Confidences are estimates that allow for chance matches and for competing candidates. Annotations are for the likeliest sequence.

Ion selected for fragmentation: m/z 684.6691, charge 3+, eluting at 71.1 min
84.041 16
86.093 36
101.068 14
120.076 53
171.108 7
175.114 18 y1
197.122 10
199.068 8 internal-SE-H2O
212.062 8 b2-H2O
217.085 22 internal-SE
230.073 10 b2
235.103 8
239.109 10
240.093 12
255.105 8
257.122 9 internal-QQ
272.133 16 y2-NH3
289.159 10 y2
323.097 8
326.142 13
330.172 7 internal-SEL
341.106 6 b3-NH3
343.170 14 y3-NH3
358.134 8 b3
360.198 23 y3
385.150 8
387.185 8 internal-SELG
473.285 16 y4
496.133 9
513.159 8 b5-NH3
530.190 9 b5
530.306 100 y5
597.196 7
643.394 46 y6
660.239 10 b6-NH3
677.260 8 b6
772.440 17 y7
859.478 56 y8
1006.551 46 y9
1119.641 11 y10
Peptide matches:
1) DNQDGFQQLFSELGIANR: 0.99
Molecular formula: C88H134N26O31
Monoisotopic mass: 2050.9708 Da
Precursor mass error: +7.1 ppm
Matched intensity: 69%
Bonds covered: 14 of 17
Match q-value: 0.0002
Order taken from the database: D1-N2, D4-G5

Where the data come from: Phosphoproteomic-style LC-MS/MS runs of what is probably Klebsiella pneumoniae, with peptides enriched by hydroxy acid-modified metal oxide chromatography (HAMMOC). Runs include enriched samples, a precipitate fraction and a magA-labelled sample set, each in duplicate. Digest: trypsin.